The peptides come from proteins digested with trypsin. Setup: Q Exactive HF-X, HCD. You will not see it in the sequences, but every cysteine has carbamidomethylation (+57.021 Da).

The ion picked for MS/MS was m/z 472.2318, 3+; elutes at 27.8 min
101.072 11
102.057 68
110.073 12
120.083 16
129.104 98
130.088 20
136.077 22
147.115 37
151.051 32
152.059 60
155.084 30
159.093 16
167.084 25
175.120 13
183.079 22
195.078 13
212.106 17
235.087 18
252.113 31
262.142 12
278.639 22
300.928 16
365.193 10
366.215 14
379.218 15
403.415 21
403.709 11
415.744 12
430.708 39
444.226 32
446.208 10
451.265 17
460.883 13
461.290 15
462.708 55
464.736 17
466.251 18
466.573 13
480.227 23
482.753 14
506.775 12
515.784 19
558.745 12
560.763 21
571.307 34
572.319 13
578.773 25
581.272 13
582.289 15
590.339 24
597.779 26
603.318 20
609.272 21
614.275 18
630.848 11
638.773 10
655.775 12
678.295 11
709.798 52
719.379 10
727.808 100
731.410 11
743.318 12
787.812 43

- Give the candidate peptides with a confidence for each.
  NHLDESEEWKK (99%)

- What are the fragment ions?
  102.057 [imm E]; 110.073 [imm H]; 129.104 [y1-H2O]; 130.088 [y1-NH3]; 147.115 [y1]; 159.093 [imm W]; 235.087 [b2-NH3]; 252.113 [b2]; 365.193 [b3]; 403.709 [y6²⁺]; 461.290 [y3]; 480.227 [b4]; 572.319 [y4-H2O]; 581.272 [a5]; 582.289 [y9²⁺]; 590.339 [y4]; 609.272 [b5]; 678.295 [b6-H2O]; 719.379 [y5]

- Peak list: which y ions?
  y1, y3, y4, y5, y6 and y9.